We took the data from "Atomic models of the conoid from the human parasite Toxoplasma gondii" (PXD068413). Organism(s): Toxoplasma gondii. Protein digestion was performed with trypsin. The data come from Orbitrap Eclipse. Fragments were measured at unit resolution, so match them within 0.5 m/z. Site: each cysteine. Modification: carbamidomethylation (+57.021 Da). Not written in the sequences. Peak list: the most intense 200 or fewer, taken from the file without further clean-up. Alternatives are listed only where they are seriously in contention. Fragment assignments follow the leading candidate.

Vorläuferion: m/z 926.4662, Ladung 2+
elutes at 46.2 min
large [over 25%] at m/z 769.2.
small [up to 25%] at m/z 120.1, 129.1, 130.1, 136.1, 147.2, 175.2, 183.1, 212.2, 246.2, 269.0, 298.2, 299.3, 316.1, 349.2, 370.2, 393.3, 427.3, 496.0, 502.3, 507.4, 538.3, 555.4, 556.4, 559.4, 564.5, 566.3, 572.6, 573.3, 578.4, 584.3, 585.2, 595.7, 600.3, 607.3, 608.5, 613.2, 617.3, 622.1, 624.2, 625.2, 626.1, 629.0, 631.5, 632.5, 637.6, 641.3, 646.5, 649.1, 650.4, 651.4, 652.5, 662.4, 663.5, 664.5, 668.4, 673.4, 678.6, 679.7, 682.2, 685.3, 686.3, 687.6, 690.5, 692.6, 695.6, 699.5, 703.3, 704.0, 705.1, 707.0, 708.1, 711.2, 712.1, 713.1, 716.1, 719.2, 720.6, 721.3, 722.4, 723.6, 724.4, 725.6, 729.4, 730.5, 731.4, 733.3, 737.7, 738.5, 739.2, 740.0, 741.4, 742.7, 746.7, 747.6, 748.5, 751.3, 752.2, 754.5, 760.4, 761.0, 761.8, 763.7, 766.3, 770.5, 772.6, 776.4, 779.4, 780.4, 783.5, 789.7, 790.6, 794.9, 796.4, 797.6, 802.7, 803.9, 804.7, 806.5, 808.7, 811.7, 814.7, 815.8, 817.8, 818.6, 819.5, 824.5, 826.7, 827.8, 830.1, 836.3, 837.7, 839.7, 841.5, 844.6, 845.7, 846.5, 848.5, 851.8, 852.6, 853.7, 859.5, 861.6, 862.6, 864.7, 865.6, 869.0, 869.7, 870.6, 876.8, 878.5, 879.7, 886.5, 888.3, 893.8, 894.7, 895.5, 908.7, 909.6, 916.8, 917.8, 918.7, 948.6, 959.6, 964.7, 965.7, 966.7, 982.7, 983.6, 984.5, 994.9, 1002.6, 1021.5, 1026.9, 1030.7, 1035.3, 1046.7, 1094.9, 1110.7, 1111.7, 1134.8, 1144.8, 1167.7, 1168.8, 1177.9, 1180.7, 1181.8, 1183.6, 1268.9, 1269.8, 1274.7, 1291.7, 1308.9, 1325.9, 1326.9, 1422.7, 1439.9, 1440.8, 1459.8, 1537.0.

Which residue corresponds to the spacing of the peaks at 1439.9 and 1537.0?
A gap of 97.1 fits proline (P), residue mass 97.1.

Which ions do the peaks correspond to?
147.2 y1 | 246.2 y2 | 393.3 y3 | 507.4 y4 | 578.4 y5 | 741.4 y6 | 869.7 y7 | 982.7 y8 | 1110.7 y9 | 1167.7 y10 | 1268.9 y11 | 1325.9 y12 | 1439.9 y13 | 1537.0 y14 | 769.2 y14^2 | 826.7 y15^2 | 316.1 b3 | 685.3 b7 | 1111.7 b11 | 183.1 b2-18 | 298.2 b3-18 | 668.4 b7-17 | 760.4 y14-18^2 or y14-17^2 | 917.8 prec-18^2 | 120.1 imm(F) | 136.1 imm(Y) | 686.3 b7 13C | 1168.8 y10 13C | 1269.8 y11 13C | 1326.9 y12 13C | 1440.8 y13 13C

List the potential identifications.
EADPNGTGKIQYANFVK
Match confidence: 0.99

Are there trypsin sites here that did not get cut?
Yes, 1: after K9.

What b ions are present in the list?
b3, b7 and b11.